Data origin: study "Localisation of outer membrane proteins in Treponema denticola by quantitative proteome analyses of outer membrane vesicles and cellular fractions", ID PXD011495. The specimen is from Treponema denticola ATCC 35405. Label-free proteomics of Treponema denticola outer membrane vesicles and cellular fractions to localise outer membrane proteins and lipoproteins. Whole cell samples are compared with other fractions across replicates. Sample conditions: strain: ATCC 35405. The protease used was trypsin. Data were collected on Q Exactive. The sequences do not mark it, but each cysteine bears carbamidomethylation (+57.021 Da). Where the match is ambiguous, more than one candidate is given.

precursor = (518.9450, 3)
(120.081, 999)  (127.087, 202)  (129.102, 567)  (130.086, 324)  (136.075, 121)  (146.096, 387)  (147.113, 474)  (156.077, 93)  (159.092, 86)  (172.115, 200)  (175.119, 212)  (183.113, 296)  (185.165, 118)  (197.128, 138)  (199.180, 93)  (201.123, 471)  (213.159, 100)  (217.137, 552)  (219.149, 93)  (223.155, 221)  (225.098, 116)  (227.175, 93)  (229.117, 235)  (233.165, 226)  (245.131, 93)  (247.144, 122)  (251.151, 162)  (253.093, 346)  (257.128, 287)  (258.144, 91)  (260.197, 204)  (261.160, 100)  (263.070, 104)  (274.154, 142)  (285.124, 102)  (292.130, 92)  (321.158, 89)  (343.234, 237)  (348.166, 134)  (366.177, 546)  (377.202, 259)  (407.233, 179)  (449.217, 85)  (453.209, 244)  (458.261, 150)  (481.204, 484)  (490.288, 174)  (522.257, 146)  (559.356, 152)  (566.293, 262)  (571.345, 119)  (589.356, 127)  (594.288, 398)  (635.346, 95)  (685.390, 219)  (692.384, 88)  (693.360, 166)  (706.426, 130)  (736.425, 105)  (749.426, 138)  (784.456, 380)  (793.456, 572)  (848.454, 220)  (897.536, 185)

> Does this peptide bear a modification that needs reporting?
Yes: oxidation on M11.

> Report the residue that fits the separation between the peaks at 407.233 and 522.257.
The gap is 115.024, which matches aspartate (D), residue mass 115.027.

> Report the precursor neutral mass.
Subtract 1.00728 from the m/z and multiply the result by 3: 1553.813 Da.

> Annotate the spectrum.
129.102 y1-H2O | 130.086 y1-NH3 | 147.113 y1 | 201.123 a2 | 229.117 b2 | 260.197 y2 | 343.234 y3-CH4SO | 366.177 int. LDH | 407.233 y3 | 458.261 y4-CH4SO | 481.204 int. DLDH | 522.257 y4 | 566.293 b10-NH3^2+ | 571.345 y5-CH4SO | 594.288 b5 | 635.346 y5 | 685.390 y6-CH4SO | 784.456 y7-CH4SO | 848.454 y7 | 897.536 y8-CH4SO

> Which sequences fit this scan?
LDLDHIVNLDM[Oxidation]LK
Assignment confidence: confident, 99%

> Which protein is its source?
Uncharacterized protein (TDE_1327, Q73N29), residues 84 to 96.

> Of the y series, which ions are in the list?
y1, y2, y3, y4, y5 and y7.